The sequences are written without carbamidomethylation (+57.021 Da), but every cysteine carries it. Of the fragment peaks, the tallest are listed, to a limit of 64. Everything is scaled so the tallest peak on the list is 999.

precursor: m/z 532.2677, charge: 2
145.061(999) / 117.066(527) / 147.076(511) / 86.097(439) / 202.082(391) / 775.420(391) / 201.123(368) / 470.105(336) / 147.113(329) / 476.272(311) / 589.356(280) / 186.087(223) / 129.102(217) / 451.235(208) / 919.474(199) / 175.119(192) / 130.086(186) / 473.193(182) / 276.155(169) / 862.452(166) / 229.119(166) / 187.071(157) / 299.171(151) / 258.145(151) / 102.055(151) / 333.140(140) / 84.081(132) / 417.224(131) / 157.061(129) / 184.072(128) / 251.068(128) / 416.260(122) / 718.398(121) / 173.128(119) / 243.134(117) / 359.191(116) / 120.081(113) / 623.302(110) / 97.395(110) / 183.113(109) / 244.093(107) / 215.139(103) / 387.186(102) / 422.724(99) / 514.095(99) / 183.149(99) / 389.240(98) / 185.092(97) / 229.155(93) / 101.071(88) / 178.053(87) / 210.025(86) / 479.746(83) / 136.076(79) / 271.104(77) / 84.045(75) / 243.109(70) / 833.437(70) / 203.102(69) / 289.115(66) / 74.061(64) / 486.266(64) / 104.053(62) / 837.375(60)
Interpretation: SGGSGELSLEK, probability 50% or SGGSGEISLEK, probability 50%
Observed mass: 1062.521 Da
Matched peaks for the first candidate: 145.06 (b(2)), 117.07 (a(2)), 86.10 (immonium L/I), 202.08 (b(3)), 775.42 (y(7)), 201.12 (int LS), 147.11 (y(1)), 476.27 (y(4)), 589.36 (y(5)), 129.10 (y(1)-H2O), 451.24 (y(9)-H2O++), 919.47 (y(9)), 130.09 (y(1)-NH3), 276.16 (y(2)), 862.45 (y(8)), 187.07 (int GE), 258.15 (y(2)-H2O), 102.06 (immonium E), 84.08 (immonium K-NH3), 184.07 (b(3)-H2O), 718.40 (y(6)), 173.13 (int LS-CO), 243.13 (int EL), 183.11 (int LS-H2O), 215.14 (int EL-CO), 387.19 (int SGEL), 422.72 (y(8)-H2O++), 389.24 (y(3)), 479.75 (y(10)-H2O++), 271.10 (b(4)-H2O), 84.05 (immonium E-H2O), 289.12 (b(4))

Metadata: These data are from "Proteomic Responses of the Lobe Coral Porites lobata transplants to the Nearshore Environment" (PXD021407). Species of origin: Porites lobata. Recorded for this sample: material: coral fragment; extract: host S9 post-mitochondrial protein fraction, tryptic digest. Cleavage enzyme: trypsin. Mass spectrometer Q Exactive, fragmentation HCD.